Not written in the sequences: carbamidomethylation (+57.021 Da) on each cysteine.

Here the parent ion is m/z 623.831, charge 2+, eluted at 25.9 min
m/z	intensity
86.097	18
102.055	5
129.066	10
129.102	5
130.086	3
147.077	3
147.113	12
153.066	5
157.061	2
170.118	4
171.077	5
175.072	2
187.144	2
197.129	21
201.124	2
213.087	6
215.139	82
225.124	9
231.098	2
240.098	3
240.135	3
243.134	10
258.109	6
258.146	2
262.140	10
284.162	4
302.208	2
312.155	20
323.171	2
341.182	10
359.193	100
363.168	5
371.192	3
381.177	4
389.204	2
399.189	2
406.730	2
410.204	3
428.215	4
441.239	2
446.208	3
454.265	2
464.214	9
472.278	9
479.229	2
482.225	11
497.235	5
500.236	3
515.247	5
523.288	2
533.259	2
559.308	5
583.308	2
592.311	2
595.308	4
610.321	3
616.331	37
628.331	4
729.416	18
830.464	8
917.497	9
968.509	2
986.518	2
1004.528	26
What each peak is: [(147.11, "y(1)"), (262.14, "y(2)"), (359.19, "y(3)"), (472.28, "y(4)"), (559.31, "y(5)"), (616.33, "y(6)"), (729.42, "y(7)"), (830.46, "y(8)"), (917.50, "y(9)"), (1004.53, "y(10)"), (243.13, "b(2)"), (129.10, "y(1)-H2O"), (130.09, "y(1)-NH3"), (341.18, "y(3)-H2O"), (454.27, "y(4)-H2O"), (406.73, "y(8)-H2O++"), (986.52, "y(10)-H2O"), (225.12, "b(2)-H2O"), (312.16, "b(3)-H2O"), (399.19, "b(4)-H2O"), (500.24, "b(5)-H2O"), (102.06, "a(1)"), (215.14, "a(2)"), (147.08, "int. SS-CO"), (157.06, "int. SS-H2O"), (175.07, "int. SS"), (201.12, "int. IS"), (213.09, "int. PD"), (240.14, "int. LGS-H2O"), (258.15, "int. LGS"), (389.20, "int. ISST"), (86.10, "L/I immonium")]
What it could be:
1. EISSTLGSIPDK: 99%
Chemical formula: C53H91N13O21 | Matched intensity: 75% | Backbone bonds with an ion: 10 of 11 | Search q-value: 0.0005 | Neutral mass: 1245.647 Da

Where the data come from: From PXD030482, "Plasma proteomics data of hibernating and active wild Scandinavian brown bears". Organism(s): Ursus arctos arctos. For digestion, trypsin was used. Run on Q Exactive HF, fragmented with HCD.